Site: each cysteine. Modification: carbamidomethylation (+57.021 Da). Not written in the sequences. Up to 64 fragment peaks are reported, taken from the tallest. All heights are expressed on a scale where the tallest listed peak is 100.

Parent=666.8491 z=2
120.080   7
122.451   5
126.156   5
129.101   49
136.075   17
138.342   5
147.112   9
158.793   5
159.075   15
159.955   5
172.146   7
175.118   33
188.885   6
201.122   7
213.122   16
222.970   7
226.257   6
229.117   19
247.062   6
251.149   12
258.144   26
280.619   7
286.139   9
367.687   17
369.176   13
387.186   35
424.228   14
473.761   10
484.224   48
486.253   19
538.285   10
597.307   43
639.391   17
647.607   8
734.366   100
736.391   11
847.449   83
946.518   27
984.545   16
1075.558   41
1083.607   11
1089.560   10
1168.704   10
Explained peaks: y(1) +R = 175.118; y(4) +GHD = 484.224; y(5) +L = 597.307; y(6) +H = 734.366; y(6)^2 = 367.687; y(7) +I = 847.449; y(7)^2 = 424.228; y(8) +V = 946.518; y(8)^2 = 473.761; y(9) +E = 1075.558; y(9)^2 = 538.285; b(2) +TG = 159.075; b(3) +V = 258.144; b(4) +E = 387.186; b(5) +V = 486.253; b(7) +IH = 736.391; b(4)-H2O = 369.176; internal-VE-CO = 201.122; internal-VE = 229.117; internal-IH = 251.149; internal-GVE = 286.139
Proposed peptide: TGVEVIHLGHDR
ID confidence: secure, 99%
Not ruled out: n/a
Modifications: none
Share of listed intensity explained: 72%
Bonds covered: 8 of 11
Source protein: Fused isobutyryl-CoA mutase (icmF, A5FHG1)
Protein's organism: Flavobacterium johnsoniae
Observed mass: 1331.684 Da
Peptide ends: one end was not made by the enzyme
Stretches of unproven order: T1-G2, G9-D11

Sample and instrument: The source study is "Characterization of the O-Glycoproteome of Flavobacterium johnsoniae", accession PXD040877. The sample is from Flavobacterium johnsoniae UW101. Sample details: strain: UW101; material: soluble fraction; extract: SDS-PAGE gel bands, trypsin digest. The digesting enzyme was trypsin. Instrument of acquisition: Orbitrap Fusion Lumos.